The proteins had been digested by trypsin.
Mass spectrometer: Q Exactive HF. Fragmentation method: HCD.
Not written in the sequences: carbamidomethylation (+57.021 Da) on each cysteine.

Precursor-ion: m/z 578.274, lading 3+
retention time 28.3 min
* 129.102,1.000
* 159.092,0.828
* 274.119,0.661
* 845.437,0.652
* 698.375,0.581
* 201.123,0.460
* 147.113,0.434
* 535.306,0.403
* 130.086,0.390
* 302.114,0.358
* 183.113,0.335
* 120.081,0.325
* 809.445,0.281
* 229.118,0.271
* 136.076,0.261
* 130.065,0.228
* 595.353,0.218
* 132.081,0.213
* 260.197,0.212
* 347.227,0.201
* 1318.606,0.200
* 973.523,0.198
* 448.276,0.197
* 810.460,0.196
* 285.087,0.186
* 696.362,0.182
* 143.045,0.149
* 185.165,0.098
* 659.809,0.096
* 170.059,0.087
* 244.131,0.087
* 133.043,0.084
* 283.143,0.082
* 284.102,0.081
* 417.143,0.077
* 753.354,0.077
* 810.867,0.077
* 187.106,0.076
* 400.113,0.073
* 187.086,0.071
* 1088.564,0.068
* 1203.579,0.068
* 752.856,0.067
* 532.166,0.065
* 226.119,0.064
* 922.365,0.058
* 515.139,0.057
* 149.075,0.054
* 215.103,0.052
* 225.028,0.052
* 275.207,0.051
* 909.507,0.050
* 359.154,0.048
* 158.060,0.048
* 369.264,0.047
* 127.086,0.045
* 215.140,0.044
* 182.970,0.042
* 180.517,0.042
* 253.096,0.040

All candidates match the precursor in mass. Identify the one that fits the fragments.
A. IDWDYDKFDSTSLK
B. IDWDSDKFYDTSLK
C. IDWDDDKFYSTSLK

Pick C, IDWDDDKFYSTSLK. Matches among the b and y ions: 10 for A, 9 for B and 14 for C.

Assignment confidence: 99%
Fragment assignments: 147.113 [y1] | 260.197 [y2] | 347.227 [y3] | 448.276 [y4] | 535.306 [y5] | 698.375 [y6] | 845.437 [y7] | 973.523 [y8] | 1088.564 [y9] | 1203.579 [y10] | 1318.606 [y11] | 659.809 [y11++] | 752.856 [y12++] | 229.118 [b2] | 129.102 [y1-H2O] | 130.086 [y1-NH3] | 201.123 [a2] | 244.131 [int. DK] | 274.119 [int. DW-CO] | 302.114 [int. DW] | 359.154 [int. DDK] | 532.166 [int. DWDD] | 120.081 [imm. F] | 136.076 [imm. Y] | 159.092 [imm. W] | 753.354 [y12++ iso1]